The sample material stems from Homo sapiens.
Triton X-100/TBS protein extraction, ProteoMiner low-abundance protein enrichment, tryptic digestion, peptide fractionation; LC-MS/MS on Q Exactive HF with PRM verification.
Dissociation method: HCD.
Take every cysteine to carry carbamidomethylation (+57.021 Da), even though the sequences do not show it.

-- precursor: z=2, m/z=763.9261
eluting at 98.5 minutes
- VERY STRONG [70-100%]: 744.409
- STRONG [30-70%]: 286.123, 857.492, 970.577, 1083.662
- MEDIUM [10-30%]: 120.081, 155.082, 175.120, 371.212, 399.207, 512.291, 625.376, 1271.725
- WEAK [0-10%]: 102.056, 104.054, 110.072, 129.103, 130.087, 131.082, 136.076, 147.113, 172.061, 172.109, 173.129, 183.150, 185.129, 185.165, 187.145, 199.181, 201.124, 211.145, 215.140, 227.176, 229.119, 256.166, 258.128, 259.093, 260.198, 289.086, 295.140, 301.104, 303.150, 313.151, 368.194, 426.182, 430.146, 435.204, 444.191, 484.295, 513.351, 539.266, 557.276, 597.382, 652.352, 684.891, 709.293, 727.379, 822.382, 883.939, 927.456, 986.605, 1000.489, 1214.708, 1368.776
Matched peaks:
744.41 y(6)+
970.58 y(8)+
857.49 y(7)+
286.12 int. PGM
1083.66 y(9)+
399.21 int. PGMI
512.29 int. PGMIL
155.08 int. PG
625.38 int. PGMILL
1271.73 y(11)+
175.12 y(1)+
539.27 b(6)-H2O+
104.05 imm(M)
426.18 b(5)-H2O+
1214.71 y(10)+
295.14 b(4)-H2O+
102.06 imm(E)
684.89 y(12)++
444.19 b(5)+
313.15 b(4)+
557.28 b(6)+
131.08 a(2)+
652.35 b(7)-H2O+
211.15 int. LP
1368.78 y(12)+
183.15 int. LP-CO
227.18 int. IL
435.20 y(3)+
727.38 y(6)-NH3+
199.18 int. IL-CO
Peptide candidates:
1. SAPGMILLPVIMER [0.99]
Precursor mass error: +1.1 ppm; Matched intensity: 71%; Bond coverage: 9 of 13; From protein: Sideroflexin-2 (SFXN2, Q96NB2); Taxon: Homo sapiens; Measured neutral mass: 1525.838 Da; Residues the ladder does not order: S1-A2, P9-I11, M12-E13